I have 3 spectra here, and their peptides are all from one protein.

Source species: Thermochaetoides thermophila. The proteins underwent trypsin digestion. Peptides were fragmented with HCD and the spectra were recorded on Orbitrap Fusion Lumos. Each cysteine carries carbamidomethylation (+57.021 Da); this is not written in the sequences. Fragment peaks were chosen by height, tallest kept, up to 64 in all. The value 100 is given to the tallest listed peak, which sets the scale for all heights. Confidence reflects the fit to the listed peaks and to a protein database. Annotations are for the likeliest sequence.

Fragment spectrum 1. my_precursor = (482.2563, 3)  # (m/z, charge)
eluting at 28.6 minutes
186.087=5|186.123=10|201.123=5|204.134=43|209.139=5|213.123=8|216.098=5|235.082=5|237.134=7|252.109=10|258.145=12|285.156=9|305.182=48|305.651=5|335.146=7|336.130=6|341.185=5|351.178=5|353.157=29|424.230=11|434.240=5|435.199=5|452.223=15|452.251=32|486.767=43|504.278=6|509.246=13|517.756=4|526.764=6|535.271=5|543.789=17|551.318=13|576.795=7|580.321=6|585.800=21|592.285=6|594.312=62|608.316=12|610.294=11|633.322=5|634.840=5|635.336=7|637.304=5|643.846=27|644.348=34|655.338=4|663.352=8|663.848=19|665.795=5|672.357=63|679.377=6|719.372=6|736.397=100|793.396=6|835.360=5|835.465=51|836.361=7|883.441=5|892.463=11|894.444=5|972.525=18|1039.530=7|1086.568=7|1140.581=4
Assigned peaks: 204.13 [y2], 305.18 [y3], 452.25 [y4], 551.32 [y5], 679.38 [y6], 736.40 [y7], 835.47 [y8], 972.53 [y9], 486.77 [y9^2], 1086.57 [y10], 543.79 [y10^2], 594.31 [y11^2], 643.85 [y12^2], 672.36 [y13^2], 258.15 [b3], 610.29 [b6], 305.65 [b6^2], 894.44 [b9], 1140.58 [b11], 186.12 [y2-H2O], 434.24 [y4-H2O], 719.37 [y7-NH3], 535.27 [y10-NH3^2], 585.80 [y11-NH3^2], 634.84 [y12-H2O^2], 635.34 [y12-NH3^2], 663.35 [y13-H2O^2], 663.85 [y13-NH3^2], 341.19 [b4-H2O], 592.29 [b6-H2O], 186.09 [int. GQ], 201.12 [int. VT], 209.14 [int. HV-CO], 216.10 [int. TN], 237.13 [int. HV], 252.11 [int. NH], 285.16 [int. VGQ], 335.15 [int. TNH-H2O], 351.18 [int. NHV], 353.16 [int. TNH], 452.22 [int. VTNH], 644.35 [y12^2+i]
Best hit: TGVTNHVGQVFTGK (secure, 99%)

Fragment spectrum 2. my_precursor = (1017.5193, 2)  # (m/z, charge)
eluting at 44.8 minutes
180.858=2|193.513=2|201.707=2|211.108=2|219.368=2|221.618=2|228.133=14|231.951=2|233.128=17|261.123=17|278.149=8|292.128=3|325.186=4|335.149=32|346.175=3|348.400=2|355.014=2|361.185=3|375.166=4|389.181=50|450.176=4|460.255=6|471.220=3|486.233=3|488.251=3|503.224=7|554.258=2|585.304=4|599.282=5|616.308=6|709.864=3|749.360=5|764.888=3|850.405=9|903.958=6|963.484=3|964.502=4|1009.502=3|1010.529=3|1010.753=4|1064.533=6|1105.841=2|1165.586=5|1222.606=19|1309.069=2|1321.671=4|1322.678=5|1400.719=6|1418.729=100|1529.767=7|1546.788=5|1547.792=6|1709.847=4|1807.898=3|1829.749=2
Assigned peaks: 335.15 [y2], 450.18 [y3], 749.36 [y6], 850.41 [y7], 963.48 [y8], 1064.53 [y9], 1165.59 [y10], 1222.61 [y11], 1321.67 [y12], 1418.73 [y13], 709.86 [y13^2], 1546.79 [y14], 1709.85 [y15], 903.96 [y16^2], 228.13 [b2], 325.19 [b3], 488.25 [b4], 616.31 [b5], 1400.72 [y13-H2O], 1529.77 [y14-NH3], 764.89 [y14-H2O^2], 211.11 [b2-NH3], 471.22 [b4-NH3], 599.28 [b5-NH3], 460.26 [a4], 233.13 [int. PY-CO], 261.12 [int. PY], 292.13 [int. YQ], 375.17 [int. NPY], 389.18 [int. PYQ], 486.23 [int. PYQP], 503.22 [int. NPYQ], 585.30 [int. PYQPV], 1322.68 [y12+i], 1547.79 [y14+i]
Best hit: INPYQPVGTTITSVIDCR (secure, 99%)

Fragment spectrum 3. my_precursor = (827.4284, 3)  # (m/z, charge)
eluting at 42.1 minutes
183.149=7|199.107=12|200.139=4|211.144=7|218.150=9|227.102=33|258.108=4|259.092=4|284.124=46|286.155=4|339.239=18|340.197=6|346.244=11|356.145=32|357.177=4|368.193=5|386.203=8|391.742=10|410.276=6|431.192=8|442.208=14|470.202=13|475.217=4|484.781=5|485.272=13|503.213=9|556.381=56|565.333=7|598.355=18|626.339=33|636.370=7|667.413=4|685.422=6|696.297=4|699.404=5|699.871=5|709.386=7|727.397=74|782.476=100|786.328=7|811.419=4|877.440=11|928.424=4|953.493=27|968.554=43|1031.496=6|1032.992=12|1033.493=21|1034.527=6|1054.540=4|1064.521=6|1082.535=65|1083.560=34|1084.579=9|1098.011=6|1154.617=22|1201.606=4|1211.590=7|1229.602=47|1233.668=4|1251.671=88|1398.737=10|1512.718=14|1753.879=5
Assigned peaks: 218.15 [y2], 346.24 [y3], 556.38 [y5], 685.42 [y6], 782.48 [y7], 391.74 [y7^2], 968.55 [y8], 484.78 [y8^2], 1154.62 [y10], 1251.67 [y11], 626.34 [y11^2], 1398.74 [y12], 699.87 [y12^2], 1753.88 [y15], 877.44 [y15^2], 200.14 [b2], 386.20 [b4], 485.27 [b5], 598.36 [b6], 727.40 [b7], 953.49 [b9], 1082.54 [b10], 1229.60 [b11], 1512.72 [b14], 667.41 [y6-H2O], 1233.67 [y11-H2O], 368.19 [b4-H2O], 709.39 [b7-H2O], 1064.52 [b10-H2O], 1211.59 [b11-H2O], 699.40 [a7], 1054.54 [a10], 1201.61 [a11], 183.15 [int. PL-CO], 199.11 [int. EP-CO], 211.14 [int. PL], 227.10 [int. EP], 258.11 [int. AAD], 259.09 [int. EE], 284.12 [int. PAD], 339.24 [int. PLK], 356.15 [int. EPE], 357.18 [int. AADV], 410.28 [int. PLKA], 431.19 [int. FPAD], 470.20 [int. PADW], 503.21 [int. PEEF], 565.33 [int. PEPLK], 636.37 [int. PEPLKA], 696.30 [int. PADWPE]
Best hit: KAADVLEPEEFPADWPEPLKAK (secure, 99%)

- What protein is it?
  Cholesterol oxidase (CTHT_0027980, G0S7F7, Chaetomium thermophilum).

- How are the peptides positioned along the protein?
  KAADVLEPEEFPADWPEPLKAK (252-273), INPYQPVGTTITSVIDCR (456-473), TGVTNHVGQVFTGK (627-640).

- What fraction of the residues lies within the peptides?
  Residue count: 54 covered of 1364 total (4%).